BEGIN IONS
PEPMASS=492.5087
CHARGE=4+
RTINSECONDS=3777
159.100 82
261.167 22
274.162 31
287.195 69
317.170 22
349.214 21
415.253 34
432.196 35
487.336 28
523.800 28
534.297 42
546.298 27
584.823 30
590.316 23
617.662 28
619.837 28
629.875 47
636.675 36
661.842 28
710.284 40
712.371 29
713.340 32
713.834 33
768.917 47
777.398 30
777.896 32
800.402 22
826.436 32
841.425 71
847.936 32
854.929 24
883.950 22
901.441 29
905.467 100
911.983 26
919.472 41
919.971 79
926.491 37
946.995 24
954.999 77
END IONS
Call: EIPPSVC(cam)TLPC(cam)KPGQRK - probable
Calculated mass: 1966.0128 Da
Cleavages seen: 7 of 16
Source protein: Metabotropic glutamate receptor 7 (Grm7, Q68ED2)
Species: Mus musculus
Identified fragments:
919.971  c16++ isotope
841.425  c15++
287.195  z2+
534.297  z9++
919.472  c16++
415.253  z3+
777.896  c14++ isotope
584.823  z10++
777.398  c14++
901.441  c8+
854.929  z15++
800.402  c7+
349.214  z6++

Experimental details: Biological source: Mus musculus. The sample: run type: fraction series; strain: C57BL/6; material: hippocampus; extract: synaptosome fraction; treatment: DSSO cross-linking; fraction: SCX fraction 18. The peptides result from digestion with trypsin. MS2 spectra: ETD, acquired on LTQ Orbitrap Elite.